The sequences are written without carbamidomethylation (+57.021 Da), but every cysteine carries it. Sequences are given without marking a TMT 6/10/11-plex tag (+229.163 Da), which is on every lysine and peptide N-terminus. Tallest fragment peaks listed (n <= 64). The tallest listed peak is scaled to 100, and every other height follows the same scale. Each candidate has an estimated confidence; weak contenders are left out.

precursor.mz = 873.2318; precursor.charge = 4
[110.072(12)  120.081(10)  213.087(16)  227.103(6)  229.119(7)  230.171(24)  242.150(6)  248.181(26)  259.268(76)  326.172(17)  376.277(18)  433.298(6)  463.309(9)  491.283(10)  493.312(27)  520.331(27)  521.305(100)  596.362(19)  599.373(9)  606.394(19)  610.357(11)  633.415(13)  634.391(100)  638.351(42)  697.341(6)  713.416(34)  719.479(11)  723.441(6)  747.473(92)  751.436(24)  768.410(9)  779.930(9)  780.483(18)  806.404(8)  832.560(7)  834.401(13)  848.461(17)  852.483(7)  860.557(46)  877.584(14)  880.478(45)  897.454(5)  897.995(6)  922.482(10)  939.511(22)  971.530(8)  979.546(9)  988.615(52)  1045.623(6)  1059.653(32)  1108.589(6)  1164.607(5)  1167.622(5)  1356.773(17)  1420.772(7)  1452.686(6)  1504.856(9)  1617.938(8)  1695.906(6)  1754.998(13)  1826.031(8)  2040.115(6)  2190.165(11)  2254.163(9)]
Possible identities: {"GPHILLQALPDIIEEHPDVM(ox)M(ox)VFIGSK": "90%"}
PTMs: oxidation on M20 and oxidation on M21
Formula: C153[13C]8H259N35[15N]2O44S2
Calculated mass: 3488.8817 Da
Cleavages seen: 11 of 26
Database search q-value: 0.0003
From protein: Spore coat protein SA (cotSA, P46915)
Protein positions: 205-231
Precursor neutral mass: 3488.898 Da
Assigned peaks: {"Imm-H": 110.072, "Imm-F": 120.081, "internal PD": 213.087, "internal DI": 229.119, "tag ion": 230.171, "internal LQ": 242.150, "internal LPD": 326.172, "y1": 376.277, "y2": 463.309, "a3": 493.312, "y3": 520.331, "b3": 521.305, "a4": 606.394, "y4": 633.415, "b4": 634.391, "internal PDIIEE": 697.341, "a5": 719.479, "b5": 747.473, "y5": 780.483, "a6": 832.560, "b6": 860.557, "b7": 988.615, "b8": 1059.653, "y11-CH4SO": 1420.772, "y18-CH4SO": 2254.163}

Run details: Sample: Bacillus subtilis PY79. Sample details: strain: PY79; material: mature spores; extract: high pH reversed-phase peptide fraction; fraction: 5. Peptides were generated by digestion with trypsin. Instrument for these spectra: Orbitrap Fusion.